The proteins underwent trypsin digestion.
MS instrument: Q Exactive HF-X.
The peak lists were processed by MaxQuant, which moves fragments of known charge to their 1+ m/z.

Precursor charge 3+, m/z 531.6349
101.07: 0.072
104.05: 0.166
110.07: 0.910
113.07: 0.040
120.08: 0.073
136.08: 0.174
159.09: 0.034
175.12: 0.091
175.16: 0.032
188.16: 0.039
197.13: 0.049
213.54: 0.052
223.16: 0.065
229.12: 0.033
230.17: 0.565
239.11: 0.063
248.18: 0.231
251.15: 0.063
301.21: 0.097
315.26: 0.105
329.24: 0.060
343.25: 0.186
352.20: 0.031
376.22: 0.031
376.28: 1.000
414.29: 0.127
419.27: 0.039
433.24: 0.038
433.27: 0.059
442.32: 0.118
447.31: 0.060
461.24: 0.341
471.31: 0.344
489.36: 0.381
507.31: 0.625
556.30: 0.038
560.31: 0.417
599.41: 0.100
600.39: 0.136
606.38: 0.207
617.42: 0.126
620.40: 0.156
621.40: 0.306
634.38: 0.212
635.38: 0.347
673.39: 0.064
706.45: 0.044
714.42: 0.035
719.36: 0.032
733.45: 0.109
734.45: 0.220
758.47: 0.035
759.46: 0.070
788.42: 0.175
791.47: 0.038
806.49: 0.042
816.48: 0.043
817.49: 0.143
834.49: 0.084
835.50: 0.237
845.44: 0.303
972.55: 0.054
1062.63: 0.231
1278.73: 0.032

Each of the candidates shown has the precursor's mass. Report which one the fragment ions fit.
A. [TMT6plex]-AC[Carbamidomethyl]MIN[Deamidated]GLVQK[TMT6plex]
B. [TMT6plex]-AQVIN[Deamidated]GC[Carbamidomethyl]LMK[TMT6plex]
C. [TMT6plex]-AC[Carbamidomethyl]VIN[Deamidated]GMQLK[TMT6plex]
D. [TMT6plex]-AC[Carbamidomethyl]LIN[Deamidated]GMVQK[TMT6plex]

Answer: C
How many b and y ions does each candidate match? 3 for A, 4 for B, 9 for C and 5 for D.

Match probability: 99%
Fragment assignments: y1+ at 376.28; intact tag at 230.17; b3+ at 560.31; y2+ at 489.36; b2+ at 461.24; b6+ at 845.44; b5+ at 788.42; M immonium at 104.05; y3-NH3+ at 600.39; y3+ at 617.42; y3-H2O+ at 599.41; b1+ at 301.21; Q immonium at 101.07; b4+ at 673.39; a2+ at 433.24